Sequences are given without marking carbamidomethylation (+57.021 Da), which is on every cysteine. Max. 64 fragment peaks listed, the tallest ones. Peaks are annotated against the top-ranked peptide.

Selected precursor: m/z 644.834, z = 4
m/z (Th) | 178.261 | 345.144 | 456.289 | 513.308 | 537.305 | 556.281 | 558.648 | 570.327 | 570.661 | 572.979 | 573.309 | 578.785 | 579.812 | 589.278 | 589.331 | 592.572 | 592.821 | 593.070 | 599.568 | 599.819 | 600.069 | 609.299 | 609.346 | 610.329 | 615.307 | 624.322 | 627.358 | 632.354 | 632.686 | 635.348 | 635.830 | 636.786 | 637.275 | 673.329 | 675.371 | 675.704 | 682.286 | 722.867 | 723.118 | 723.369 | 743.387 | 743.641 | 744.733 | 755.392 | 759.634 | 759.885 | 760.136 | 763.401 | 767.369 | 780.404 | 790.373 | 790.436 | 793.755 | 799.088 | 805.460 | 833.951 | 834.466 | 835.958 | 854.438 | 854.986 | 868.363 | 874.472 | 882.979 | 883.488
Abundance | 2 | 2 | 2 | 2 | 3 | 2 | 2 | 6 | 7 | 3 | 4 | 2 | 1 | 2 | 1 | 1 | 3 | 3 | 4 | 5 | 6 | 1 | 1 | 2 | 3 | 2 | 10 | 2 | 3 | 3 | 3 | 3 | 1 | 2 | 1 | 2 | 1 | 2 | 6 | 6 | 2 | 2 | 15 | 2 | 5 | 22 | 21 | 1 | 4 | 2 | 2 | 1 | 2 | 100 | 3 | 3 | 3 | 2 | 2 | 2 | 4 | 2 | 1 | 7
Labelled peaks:
  799.088 b21³⁺
  744.733 b20³⁺
  570.661 b16³⁺ 13C
  570.327 b16³⁺
  868.363 y6
  632.686 b17³⁺ 13C
  537.305 b15³⁺
  805.460 b15²⁺
  632.354 b17³⁺
  345.144 y2
  675.704 b18³⁺ 13C
  854.986 b16²⁺
  682.286 y5
  675.371 b18³⁺
Leading candidate: TTDKTRRGVPILGVDVWEHAYY
Est. probability: 0.90
Other possibilities: none
Modifications: none | Chemical formula: C117H178N32O34 | Theoretical neutral mass: 2575.3183 Da | Backbone bonds with an ion: 6 of 21 | Protein match: superoxide dismutase (MSD3, A8J3M8) | Residues: 226-247 | Taxon: Chlamydomonas reinhardtii | Observed mass: 2575.307 Da

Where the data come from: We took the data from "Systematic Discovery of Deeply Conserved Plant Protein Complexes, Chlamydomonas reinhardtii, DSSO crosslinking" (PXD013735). The sample is from Chlamydomonas reinhardtii. Experimental condition: run type: fraction series; strain: UTEX 90; material: whole-cell native extract; treatment: DSSO crosslinking (0.5 mM, 1 hour); extract: size exclusion chromatography fraction of native extract; fraction: SEC fraction 19. Enzyme: chymotrypsin. For these measurements the instrument was Orbitrap Fusion Lumos and fragmentation was done by CID.